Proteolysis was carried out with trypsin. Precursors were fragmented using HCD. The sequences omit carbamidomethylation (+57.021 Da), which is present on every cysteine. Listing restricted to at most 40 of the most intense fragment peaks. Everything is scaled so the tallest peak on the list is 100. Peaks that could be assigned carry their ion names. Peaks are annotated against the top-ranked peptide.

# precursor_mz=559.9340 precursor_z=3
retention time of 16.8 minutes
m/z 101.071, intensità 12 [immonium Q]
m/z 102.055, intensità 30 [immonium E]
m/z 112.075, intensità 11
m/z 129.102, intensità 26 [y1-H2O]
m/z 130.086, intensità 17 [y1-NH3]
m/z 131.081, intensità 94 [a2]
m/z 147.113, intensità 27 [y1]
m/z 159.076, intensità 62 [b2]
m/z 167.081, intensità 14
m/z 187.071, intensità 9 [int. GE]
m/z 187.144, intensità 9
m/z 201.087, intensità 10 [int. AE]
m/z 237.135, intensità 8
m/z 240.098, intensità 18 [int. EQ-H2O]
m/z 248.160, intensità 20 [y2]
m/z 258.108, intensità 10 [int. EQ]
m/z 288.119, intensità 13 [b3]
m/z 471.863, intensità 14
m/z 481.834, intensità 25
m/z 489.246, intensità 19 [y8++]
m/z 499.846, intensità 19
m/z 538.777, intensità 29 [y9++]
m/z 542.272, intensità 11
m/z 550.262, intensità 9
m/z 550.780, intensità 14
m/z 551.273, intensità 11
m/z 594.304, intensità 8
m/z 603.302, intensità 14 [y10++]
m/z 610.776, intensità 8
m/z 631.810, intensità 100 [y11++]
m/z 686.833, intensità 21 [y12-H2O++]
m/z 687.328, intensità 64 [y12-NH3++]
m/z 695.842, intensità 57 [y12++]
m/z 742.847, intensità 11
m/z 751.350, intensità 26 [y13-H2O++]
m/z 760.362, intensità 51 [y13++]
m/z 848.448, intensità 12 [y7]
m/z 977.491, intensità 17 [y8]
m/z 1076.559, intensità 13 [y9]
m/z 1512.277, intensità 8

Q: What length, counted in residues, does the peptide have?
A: 15 amino acid residues.

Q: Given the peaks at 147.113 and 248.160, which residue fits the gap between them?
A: Between the peaks lies a gap of 101.047, matching threonine (T), for which the residue mass is 101.048.

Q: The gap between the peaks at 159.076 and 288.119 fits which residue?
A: Measured gap 129.043 versus residue mass 129.043: a match to glutamate (E).

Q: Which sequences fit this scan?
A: SAEQGEVENGRCITK, almost certain

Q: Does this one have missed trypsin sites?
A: 1, located after R11.